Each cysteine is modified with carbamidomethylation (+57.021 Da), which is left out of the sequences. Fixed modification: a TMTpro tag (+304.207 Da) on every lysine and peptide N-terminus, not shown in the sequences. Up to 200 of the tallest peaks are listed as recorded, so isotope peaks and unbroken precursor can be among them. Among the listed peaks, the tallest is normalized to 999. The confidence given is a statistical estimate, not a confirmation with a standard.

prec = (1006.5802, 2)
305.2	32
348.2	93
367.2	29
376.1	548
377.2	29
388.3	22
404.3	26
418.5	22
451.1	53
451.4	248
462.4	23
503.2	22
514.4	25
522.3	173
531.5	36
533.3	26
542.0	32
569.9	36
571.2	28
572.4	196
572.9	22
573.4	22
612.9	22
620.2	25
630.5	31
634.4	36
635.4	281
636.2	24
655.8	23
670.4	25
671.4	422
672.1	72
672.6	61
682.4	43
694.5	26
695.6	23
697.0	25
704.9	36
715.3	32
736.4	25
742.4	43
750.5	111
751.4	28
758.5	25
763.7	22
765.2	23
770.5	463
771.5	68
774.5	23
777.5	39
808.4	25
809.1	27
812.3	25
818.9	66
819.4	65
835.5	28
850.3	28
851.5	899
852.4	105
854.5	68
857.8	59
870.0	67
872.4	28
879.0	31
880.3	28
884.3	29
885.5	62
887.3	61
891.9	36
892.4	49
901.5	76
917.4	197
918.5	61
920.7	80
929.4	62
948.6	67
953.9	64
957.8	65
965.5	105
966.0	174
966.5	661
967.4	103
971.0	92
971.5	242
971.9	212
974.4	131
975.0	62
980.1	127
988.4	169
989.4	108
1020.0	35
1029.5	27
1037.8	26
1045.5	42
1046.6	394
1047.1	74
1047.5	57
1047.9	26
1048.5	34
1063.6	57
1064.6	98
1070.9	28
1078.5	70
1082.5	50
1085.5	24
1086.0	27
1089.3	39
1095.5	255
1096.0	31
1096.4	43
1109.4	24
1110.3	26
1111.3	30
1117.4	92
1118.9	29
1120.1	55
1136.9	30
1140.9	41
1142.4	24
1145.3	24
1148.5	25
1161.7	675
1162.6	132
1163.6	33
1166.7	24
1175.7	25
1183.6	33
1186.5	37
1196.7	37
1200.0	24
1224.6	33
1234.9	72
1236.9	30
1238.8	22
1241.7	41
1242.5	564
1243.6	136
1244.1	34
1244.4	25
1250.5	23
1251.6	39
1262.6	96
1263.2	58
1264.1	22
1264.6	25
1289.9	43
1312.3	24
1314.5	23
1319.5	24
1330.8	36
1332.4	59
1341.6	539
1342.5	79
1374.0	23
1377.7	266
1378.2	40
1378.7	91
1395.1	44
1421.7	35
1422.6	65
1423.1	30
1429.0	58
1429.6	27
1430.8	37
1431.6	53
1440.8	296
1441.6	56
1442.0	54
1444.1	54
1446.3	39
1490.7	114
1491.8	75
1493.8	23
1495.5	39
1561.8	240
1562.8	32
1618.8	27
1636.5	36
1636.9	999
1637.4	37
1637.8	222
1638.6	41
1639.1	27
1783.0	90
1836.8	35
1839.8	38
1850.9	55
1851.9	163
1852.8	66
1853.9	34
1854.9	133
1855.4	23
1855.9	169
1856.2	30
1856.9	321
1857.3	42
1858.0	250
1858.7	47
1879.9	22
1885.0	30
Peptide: APVVVFEDTDIAK
Certainty: 99%
Mods: only the fixed ones
Explained intensity: 54%
Cleavages seen: 11 of 12
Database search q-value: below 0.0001
Order not shown by the fragments: P2-V3
Labelled peaks: y1+ 451.4, y2+ 522.3, y3+ 635.4, y4+ 750.5, y5+ 851.5, y6+ 966.5, y7+ 1095.5, y8+ 1242.5, y9+ 1341.6, y10+ 1440.8, y12+ 1636.9, b1+ 376.1, b3+ 572.4, b4+ 671.4, b5+ 770.5, b6+ 917.4, b7+ 1046.6, b8+ 1161.7, b9+ 1262.6, b10+ 1377.7, b11+ 1490.7, b12+ 1561.8, y7-NH3+ 1078.5, y8-H2O+ 1224.6, a1+ 348.2, b1+ isotope 377.2, y3+ isotope 636.2, y4+ isotope 751.4, b5+ isotope 771.5, y5+ isotope 852.4, b6+ isotope 918.5, y6+ isotope 967.4, b8+ isotope 1162.6, y8+ isotope 1243.6, y9+ isotope 1342.5, y10+ isotope 1441.6, b11+ isotope 1491.8, b12+ isotope 1562.8

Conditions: Sample origin: Streptomyces formicae. Conditions of this sample: material: whole-cell biomass; medium: SFM agar; time: 5 days growth. Digestion: trypsin. Precursors were fragmented using CID; instrument: Orbitrap Eclipse. MS2 resolution: low (0.5 m/z tolerance).